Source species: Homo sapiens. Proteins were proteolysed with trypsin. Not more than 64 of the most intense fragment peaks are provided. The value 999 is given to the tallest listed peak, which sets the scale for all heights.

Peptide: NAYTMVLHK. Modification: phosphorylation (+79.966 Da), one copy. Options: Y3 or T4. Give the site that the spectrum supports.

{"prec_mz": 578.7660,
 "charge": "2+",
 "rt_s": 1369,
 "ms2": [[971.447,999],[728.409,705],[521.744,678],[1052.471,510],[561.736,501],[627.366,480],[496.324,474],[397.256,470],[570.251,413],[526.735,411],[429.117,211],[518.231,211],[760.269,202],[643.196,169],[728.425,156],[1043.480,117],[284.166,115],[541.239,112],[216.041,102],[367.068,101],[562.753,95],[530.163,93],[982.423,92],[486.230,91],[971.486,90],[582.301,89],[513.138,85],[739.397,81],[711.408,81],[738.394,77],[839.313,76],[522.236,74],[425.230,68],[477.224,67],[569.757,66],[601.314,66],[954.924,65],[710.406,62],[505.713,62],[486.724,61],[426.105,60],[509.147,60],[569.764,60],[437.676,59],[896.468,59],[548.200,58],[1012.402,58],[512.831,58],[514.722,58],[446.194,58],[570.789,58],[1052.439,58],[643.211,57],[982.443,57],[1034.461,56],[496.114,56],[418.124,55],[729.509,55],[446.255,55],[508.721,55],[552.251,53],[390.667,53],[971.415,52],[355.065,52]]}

Answer: Y3 (NAY[+79.9663]TMVLHK). Evidence: b3 at 429.117 and y6 at 728.409. Fits Y3. Does not fit T4.

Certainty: 0.99
Ions assigned:
- 284.166: y2
- 397.256: y3
- 496.324: y4
- 627.366: y5
- 728.409: y6
- 971.447: y7
- 486.230: y7^2
- 521.744: y8^2
- 429.117: b3
- 530.163: b4
- 760.269: b6
- 505.713: b8^2
- 710.406: y6-H2O
- 477.224: y7-H2O^2
- 513.138: b4-NH3
- 643.196: b5-H2O
- 569.757: prec-H2O^2
- 570.251: prec-NH3^2
- 216.041: imm. Y(ph)